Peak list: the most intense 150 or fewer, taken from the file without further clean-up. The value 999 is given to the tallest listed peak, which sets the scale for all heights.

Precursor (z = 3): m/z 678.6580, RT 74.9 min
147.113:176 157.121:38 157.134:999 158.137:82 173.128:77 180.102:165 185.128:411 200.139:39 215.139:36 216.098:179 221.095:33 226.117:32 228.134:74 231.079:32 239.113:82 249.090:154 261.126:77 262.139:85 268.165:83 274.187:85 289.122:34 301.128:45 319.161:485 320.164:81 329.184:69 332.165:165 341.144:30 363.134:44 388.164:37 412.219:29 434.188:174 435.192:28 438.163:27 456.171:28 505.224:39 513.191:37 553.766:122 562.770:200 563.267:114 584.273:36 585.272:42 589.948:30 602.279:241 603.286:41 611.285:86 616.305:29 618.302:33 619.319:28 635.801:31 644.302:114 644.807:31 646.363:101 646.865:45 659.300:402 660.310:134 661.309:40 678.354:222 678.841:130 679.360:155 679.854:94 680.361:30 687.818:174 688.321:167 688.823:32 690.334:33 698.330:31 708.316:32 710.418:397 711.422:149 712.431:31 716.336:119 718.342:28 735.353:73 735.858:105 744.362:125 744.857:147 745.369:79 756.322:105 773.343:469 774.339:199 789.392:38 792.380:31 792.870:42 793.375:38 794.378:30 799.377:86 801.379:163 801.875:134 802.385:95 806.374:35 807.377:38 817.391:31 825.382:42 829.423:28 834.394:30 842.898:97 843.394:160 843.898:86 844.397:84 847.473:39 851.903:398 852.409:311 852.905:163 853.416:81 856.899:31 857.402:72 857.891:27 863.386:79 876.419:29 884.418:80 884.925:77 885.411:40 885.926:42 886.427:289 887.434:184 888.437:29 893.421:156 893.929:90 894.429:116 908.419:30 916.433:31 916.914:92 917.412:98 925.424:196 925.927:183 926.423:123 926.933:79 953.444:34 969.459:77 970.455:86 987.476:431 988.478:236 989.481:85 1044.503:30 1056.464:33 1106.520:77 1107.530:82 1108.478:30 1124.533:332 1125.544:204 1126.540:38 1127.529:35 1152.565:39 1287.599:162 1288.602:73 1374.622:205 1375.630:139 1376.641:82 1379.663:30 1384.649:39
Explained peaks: 147.11 -> y1 | 262.14 -> y2 | 319.16 -> y3 | 434.19 -> y4 | 505.22 -> y5 | 602.28 -> y6 | 659.30 -> y7 | 773.34 -> y8 | 886.43 -> y9 | 987.48 -> y10 | 1124.53 -> y11 | 562.77 -> y11²⁺ | 1287.60 -> y12 | 644.30 -> y12²⁺ | 1374.62 -> y13 | 687.82 -> y13²⁺ | 744.36 -> y14²⁺ | 801.38 -> y15²⁺ | 851.90 -> y16²⁺ | 925.42 -> y17²⁺ | 185.13 -> b2 | 332.17 -> b3 | 584.27 -> y6-H2O | 756.32 -> y8-NH3 | 969.46 -> y10-H2O | 970.46 -> y10-NH3 | 1106.52 -> y11-H2O | 553.77 -> y11-H2O²⁺ | 735.35 -> y14-H2O²⁺ | 792.87 -> y15-NH3²⁺ | 842.90 -> y16-H2O²⁺ | 843.39 -> y16-NH3²⁺ | 893.42 -> y17-CH4SO²⁺ | 916.91 -> y17-NH3²⁺ | 268.17 -> b3-CH4SO | 792.38 -> b15-NH3²⁺ | 157.13 -> a2 | 200.14 -> internal NL-CO | 215.14 -> internal TL | 216.10 -> internal TN | 221.10 -> internal M(ox)T-CO | 226.12 -> internal GPA | 228.13 -> internal NL | 231.08 -> internal M(ox)T-H2O | 239.11 -> internal HT | 249.09 -> internal M(ox)T | 261.13 -> internal LM(ox) | 301.13 -> internal YH | 329.18 -> internal TNL | 341.14 -> internal GPAD | 363.13 -> internal M(ox)TN | 388.16 -> internal SYH | 456.17 -> internal PADGD | 158.14 -> a2 M+1 | 320.16 -> y3 M+1 | 435.19 -> y4 M+1 | 563.27 -> y11²⁺ M+1 | 603.29 -> y6 M+1 | 644.81 -> y12²⁺ M+1 | 688.32 -> y13²⁺ M+1 | 688.82 -> y13²⁺ M+2 | 735.86 -> y14-H2O²⁺ M+1 | 793.38 -> y15-NH3²⁺ M+1 | 801.88 -> y15²⁺ M+1 | 843.90 -> y16-NH3²⁺ M+1 | 844.40 -> y16-NH3²⁺ M+2 | 852.41 -> y16²⁺ M+1 | 852.91 -> y16²⁺ M+2 | 887.43 -> y9 M+1 | 888.44 -> y9 M+2 | 893.93 -> y17-CH4SO²⁺ M+1 | 894.43 -> y17-CH4SO²⁺ M+2 | 917.41 -> y17-NH3²⁺ M+1 | 925.93 -> y17²⁺ M+1 | 926.42 -> y17²⁺ M+2 | 926.93 -> y17²⁺ M+3 | 988.48 -> y10 M+1 | 989.48 -> y10 M+2 | 1107.53 -> y11-H2O M+1 | 1125.54 -> y11 M+1 | 1126.54 -> y11 M+2 | 1288.60 -> y12 M+1 | 1375.63 -> y13 M+1 | 1376.64 -> y13 M+2
Sequence: ALM(ox)TNLSYHTLNGPADGDK
Confidence: 99%
Other contenders: -
PTMs: oxidation on M3 | Chemical formula: C86H136N24O31S | Cleavages seen: 17 of 18 | Organism: Bdellovibrio bacteriovorus

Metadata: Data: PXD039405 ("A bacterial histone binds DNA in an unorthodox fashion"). Conditions of this sample: organism: Bdellovibrio bacteriovorus; material: cells; extract: whole cell extract; method: Q Exactive, HCD, 120 min gradient. The digest was prepared with trypsin. Fragmentation by HCD.